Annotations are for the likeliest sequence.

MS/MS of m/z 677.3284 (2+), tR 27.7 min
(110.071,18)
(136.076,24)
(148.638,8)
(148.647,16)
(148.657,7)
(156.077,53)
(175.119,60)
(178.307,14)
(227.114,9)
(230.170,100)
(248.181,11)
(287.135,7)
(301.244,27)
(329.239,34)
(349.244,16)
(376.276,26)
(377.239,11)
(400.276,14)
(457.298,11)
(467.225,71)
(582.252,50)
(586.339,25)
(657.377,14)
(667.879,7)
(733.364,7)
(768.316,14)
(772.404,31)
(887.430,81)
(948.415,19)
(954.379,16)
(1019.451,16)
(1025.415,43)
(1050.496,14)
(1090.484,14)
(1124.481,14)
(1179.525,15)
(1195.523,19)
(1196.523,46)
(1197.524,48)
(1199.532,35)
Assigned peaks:
175.119 → y1+ +R
467.225 → y3+ +YE
582.252 → y4+ +D
768.316 → y6+ +AD
954.379 → y8+ +GE
1025.415 → y9+ +A
329.239 → b1+ +(+229.16)-V
400.276 → b2+ +A
457.298 → b3+ +G
586.339 → b4+ +E
657.377 → b5+ +A
772.404 → b6+ +D
887.430 → b7+ +D
1050.496 → b8+ +Y
287.135 → y2-NH3+
301.244 → a1+
136.076 → Y immonium
230.170 → tag ion
What it could be:
- (+229.16)-VAGEADDYER (prob. 0.99)
Modifications: a TMT 6/10/11-plex tag on the N-terminus
Formula: C54[13C]4H89N14[15N]O22
Share of listed intensity explained: 60%
Cleavages seen: 9 of 9
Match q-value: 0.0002
Precursor neutral mass: 1352.642 Da
Residues the ladder does not order: none

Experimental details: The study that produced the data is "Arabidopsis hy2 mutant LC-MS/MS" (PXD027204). The material is from Arabidopsis thaliana. Conditions of this sample: strain: Col-4; material: seedlings; genotype: wild type; medium: half-strength Murashige and Skoog, 1% sucrose, agar; fraction: 5. Protein cleavage by trypsin. Mass spectrometer: Orbitrap Fusion Lumos. Fragmentation method: HCD.